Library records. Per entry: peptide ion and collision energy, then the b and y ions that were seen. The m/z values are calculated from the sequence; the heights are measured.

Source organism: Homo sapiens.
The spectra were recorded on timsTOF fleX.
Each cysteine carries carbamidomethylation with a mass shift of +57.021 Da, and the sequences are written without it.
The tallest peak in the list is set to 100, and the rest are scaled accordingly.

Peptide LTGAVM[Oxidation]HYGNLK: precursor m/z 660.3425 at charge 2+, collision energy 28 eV
mz 260.197 intens 100 "y2"; mz 977.487 intens 81 "y8"; mz 343.198 intens 66 "b4"
mz 589.301 intens 58 "b6"; mz 1048.524 intens 47 "y9"; mz 272.160 intens 43 "b3"
mz 878.419 intens 34 "y7"

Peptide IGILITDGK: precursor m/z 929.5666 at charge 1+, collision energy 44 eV
mz 533.293 intens 100 "y5"; mz 726.440 intens 96 "b7"; mz 783.461 intens 88 "b8"
mz 420.209 intens 87 "y4"; mz 284.197 intens 81 "b3"; mz 510.365 intens 81 "b5"
mz 397.281 intens 79 "b4"; mz 759.461 intens 17 "y7"

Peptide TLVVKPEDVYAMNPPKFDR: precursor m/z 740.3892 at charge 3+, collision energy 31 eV
mz 730.876 intens 100 "b13++"; mz 215.139 intens 59 "b2"; mz 669.337 intens 59 "y11++"
mz 759.415 intens 59 "y6"; mz 1003.014 intens 59 "y17++"; mz 839.898 intens 58 "y14++"
mz 953.480 intens 57 "y16++"; mz 491.284 intens 54 "b9++"; mz 572.816 intens 54 "b10++"
mz 981.562 intens 54 "b9"; mz 1004.498 intens 54 "y8"; mz 608.335 intens 47 "b11++"
mz 779.403 intens 44 "b14++"; mz 1075.535 intens 44 "y9"; mz 314.207 intens 42 "b3"
mz 1460.745 intens 42 "b13"; mz 565.309 intens 41 "y4"; mz 903.946 intens 41 "y15++"
mz 437.214 intens 38 "y3"; mz 638.424 intens 38 "b6"; mz 882.493 intens 35 "b8"
mz 1144.625 intens 34 "b10"; mz 380.211 intens 33 "y6++"; mz 541.371 intens 32 "b5"
mz 413.276 intens 32 "b4"; mz 1023.024 intens 30 "b18++"; mz 662.362 intens 28 "y5"
mz 538.271 intens 26 "y9++"; mz 767.466 intens 26 "b7"; mz 873.458 intens 6 "y7"
mz 502.753 intens 6 "y8++"

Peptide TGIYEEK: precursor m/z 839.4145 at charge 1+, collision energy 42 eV
mz 564.266 intens 100 "b5"; mz 272.160 intens 85 "b3"; mz 435.224 intens 72 "b4"
mz 693.309 intens 47 "b6"; mz 405.198 intens 38 "y3"; mz 568.261 intens 33 "y4"

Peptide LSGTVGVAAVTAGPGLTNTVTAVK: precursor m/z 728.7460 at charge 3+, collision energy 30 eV
mz 550.819 intens 100 "y11++"; mz 756.425 intens 82 "b9"; mz 1100.631 intens 66 "y11"
mz 579.330 intens 63 "y12++"; mz 855.493 intens 62 "b10"; mz 732.425 intens 59 "y7"
mz 665.372 intens 53 "y14++"; mz 614.351 intens 50 "b7"; mz 750.425 intens 43 "y16++"
mz 946.557 intens 43 "y9"; mz 833.473 intens 43 "y8"; mz 685.388 intens 42 "b8"
mz 458.261 intens 41 "b5"; mz 201.123 intens 40 "b2"; mz 614.848 intens 40 "y13++"
mz 992.557 intens 37 "y22++"; mz 1157.652 intens 36 "y12"; mz 863.989 intens 32 "y19++"
mz 1228.690 intens 31 "y13"; mz 1329.737 intens 29 "y14"; mz 418.266 intens 28 "y4"
mz 517.334 intens 25 "y5"; mz 956.541 intens 25 "b11"; mz 913.523 intens 22 "y20++"
mz 1003.578 intens 22 "y10"; mz 1084.600 intens 20 "b13"; mz 1351.758 intens 19 "b16"
mz 515.282 intens 18 "b6"; mz 1027.578 intens 16 "b12"; mz 618.382 intens 14 "y6"
mz 714.906 intens 5 "y15++"

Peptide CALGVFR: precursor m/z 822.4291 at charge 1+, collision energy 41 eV
mz 345.159 intens 100 "b3"; mz 501.249 intens 87 "b5"; mz 402.181 intens 64 "b4"
mz 648.317 intens 60 "b6"; mz 478.277 intens 29 "y4"

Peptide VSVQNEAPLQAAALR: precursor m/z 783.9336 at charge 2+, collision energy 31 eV
mz 728.357 intens 100 "b7"; mz 430.277 intens 83 "y4"; mz 629.373 intens 80 "y6"
mz 657.320 intens 80 "b6"; mz 910.547 intens 79 "y9"; mz 414.235 intens 78 "b4"
mz 359.240 intens 62 "y3"; mz 528.278 intens 61 "b5"; mz 1039.589 intens 61 "y10"
mz 1380.759 intens 55 "y13"; mz 501.314 intens 52 "y5"; mz 1208.627 intens 36 "b12"
mz 1281.691 intens 36 "y12"; mz 1153.632 intens 28 "y11"; mz 938.494 intens 24 "b9"
mz 839.510 intens 12 "y8"; mz 1137.590 intens 10 "b11"

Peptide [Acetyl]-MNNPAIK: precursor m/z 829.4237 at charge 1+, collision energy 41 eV
mz 570.234 intens 100 "b5"; mz 402.144 intens 93 "b3"; mz 288.101 intens 77 "b2"
mz 260.197 intens 65 "y2"; mz 428.287 intens 46 "y4"; mz 683.318 intens 46 "b6"
mz 499.197 intens 37 "b4"; mz 656.373 intens 35 "y6"

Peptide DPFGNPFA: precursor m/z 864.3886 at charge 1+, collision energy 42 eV
mz 531.220 intens 100 "b5"; mz 775.341 intens 54 "b7"; mz 334.176 intens 44 "y3"
mz 505.241 intens 36 "y5"; mz 628.273 intens 35 "b6"; mz 448.219 intens 31 "y4"
mz 237.123 intens 27 "y2"; mz 417.177 intens 22 "b4"; mz 360.155 intens 13 "b3"
mz 652.309 intens 5 "y6"

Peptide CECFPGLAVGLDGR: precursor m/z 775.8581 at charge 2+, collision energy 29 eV
mz 687.378 intens 100 "y7"; mz 954.537 intens 75 "y10"; mz 597.180 intens 61 "b4"
mz 450.111 intens 60 "b3"; mz 1101.605 intens 57 "y11"; mz 864.338 intens 56 "b7"
mz 290.081 intens 47 "b2"; mz 616.341 intens 44 "y6"; mz 751.254 intens 43 "b6"
mz 857.484 intens 43 "y9"; mz 517.273 intens 39 "y5"; mz 694.232 intens 35 "b5"
mz 935.375 intens 26 "b8"; mz 1261.636 intens 26 "y12"; mz 1034.443 intens 18 "b9"

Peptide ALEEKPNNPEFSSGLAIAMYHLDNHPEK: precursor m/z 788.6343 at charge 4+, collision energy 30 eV
mz 561.775 intens 100 "b10++"; mz 314.171 intens 54 "b3"; mz 896.447 intens 54 "b8"
mz 1128.541 intens 52 "y20++"; mz 898.443 intens 51 "y16++"; mz 373.208 intens 51 "y3"
mz 576.775 intens 50 "y9++"; mz 807.394 intens 49 "b15++"; mz 635.309 intens 46 "b11++"
mz 443.214 intens 46 "b4"; mz 941.959 intens 46 "y17++"; mz 642.296 intens 45 "y10++"
mz 826.417 intens 44 "y14++"; mz 1015.494 intens 42 "y18++"; mz 734.356 intens 39 "y12++"
mz 899.455 intens 39 "b17++"; mz 769.875 intens 38 "y13++"; mz 722.341 intens 34 "b13++"
mz 678.825 intens 34 "b12++"; mz 750.852 intens 30 "b14++"; mz 1122.543 intens 29 "b10"
mz 842.912 intens 29 "b16++"; mz 854.927 intens 24 "y15++"; mz 510.267 intens 24 "y4"
mz 677.814 intens 23 "y11++"; mz 1152.543 intens 22 "y9"; mz 782.404 intens 10 "b7"

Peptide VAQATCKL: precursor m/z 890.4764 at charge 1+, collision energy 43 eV
mz 631.287 intens 100 "b6"; mz 759.382 intens 95 "b7"; mz 471.256 intens 89 "b5"
mz 420.228 intens 86 "y3"; mz 720.371 intens 86 "y6"; mz 521.275 intens 58 "y4"
mz 791.408 intens 53 "y7"

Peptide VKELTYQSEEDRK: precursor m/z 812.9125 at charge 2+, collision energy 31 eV
mz 862.467 intens 100 "b7"; mz 891.417 intens 98 "y7"; mz 1054.480 intens 77 "y8"
mz 763.358 intens 70 "y6"; mz 1155.528 intens 19 "y9"; mz 1525.749 intens 19 "y12"